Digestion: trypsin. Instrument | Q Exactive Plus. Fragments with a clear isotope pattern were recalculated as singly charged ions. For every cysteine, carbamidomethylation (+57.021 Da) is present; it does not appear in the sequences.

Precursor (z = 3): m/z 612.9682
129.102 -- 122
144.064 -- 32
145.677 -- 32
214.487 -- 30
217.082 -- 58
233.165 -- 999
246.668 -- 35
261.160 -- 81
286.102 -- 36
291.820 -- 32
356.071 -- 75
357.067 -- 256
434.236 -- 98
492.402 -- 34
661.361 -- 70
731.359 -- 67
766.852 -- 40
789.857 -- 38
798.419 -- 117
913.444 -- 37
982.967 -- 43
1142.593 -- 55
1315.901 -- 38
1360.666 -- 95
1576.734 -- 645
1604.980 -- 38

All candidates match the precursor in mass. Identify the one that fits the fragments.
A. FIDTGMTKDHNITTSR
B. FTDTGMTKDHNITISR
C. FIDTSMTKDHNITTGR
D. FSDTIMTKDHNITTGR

Which one? C, FIDTSMTKDHNITTGR. Matched b and y ions stand at 4 for A, 0 for B, 9 for C and 5 for D.

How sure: confident, 99%
Assignments:
a2	233.165
y14	1576.734
y7	798.419
y4	434.236
y12	1360.666
b2	261.160
y6	661.361
y13(2+)	731.359
internal-DT	217.082
y10	1142.593
y8	913.444